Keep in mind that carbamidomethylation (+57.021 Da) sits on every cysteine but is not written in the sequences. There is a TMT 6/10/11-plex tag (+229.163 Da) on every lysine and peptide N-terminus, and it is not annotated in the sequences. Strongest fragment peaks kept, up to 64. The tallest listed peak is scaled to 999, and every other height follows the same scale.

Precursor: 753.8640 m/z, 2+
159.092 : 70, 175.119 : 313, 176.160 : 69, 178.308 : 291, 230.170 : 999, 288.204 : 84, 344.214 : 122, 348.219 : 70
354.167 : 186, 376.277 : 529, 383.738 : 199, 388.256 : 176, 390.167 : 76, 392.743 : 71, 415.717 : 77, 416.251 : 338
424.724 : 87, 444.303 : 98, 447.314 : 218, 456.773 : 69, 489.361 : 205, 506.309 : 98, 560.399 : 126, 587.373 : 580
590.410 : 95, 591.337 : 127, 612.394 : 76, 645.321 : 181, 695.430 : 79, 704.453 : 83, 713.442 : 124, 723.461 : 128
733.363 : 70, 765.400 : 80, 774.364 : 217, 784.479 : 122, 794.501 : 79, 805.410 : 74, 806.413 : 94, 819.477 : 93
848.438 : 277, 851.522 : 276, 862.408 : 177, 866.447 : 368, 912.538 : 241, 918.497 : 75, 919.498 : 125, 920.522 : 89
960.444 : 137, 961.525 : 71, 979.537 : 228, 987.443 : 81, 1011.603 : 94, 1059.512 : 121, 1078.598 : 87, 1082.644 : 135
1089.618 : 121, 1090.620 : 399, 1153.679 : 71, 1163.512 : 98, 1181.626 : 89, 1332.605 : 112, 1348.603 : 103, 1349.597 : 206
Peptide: NWDEWVSADR
Probability: 99%
Chemical formula: C64[13C]4H96N17[15N]O21 | Theoretical neutral mass: 1505.7102 Da | Intensity explained: 25% | Bond coverage: 6 of 9 | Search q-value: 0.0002 | Neutral mass: 1505.713 Da
Annotation:
175.12 → y1 +R
733.36 → y6
862.41 → y7 +E
1163.51 → y9 +WD
344.21 → b1 +N
645.32 → b3 +WD
774.36 → b4 +E
960.44 → b5 +W
1059.51 → b6 +V
1332.61 → b9 +SAD
159.09 → immonium W
230.17 → intact tag
Probably mixed in: WPEYIPNK [z=2] - y1 376.28, y3 587.37, b4 805.41, b5 918.50, y7 1089.62

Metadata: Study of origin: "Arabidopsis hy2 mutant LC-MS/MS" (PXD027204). The sample was sourced from Arabidopsis thaliana. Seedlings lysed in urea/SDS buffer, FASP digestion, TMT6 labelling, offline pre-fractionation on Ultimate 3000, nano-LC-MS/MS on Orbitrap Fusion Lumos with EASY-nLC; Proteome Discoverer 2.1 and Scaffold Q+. Conditions of this sample: strain: Col-4; material: seedlings; genotype: wild type; medium: half-strength Murashige and Skoog, 1% sucrose, agar; fraction: 5. enzyme=trypsin. The peptide ions were fragmented by HCD; the mass spectrometer was Orbitrap Fusion Lumos.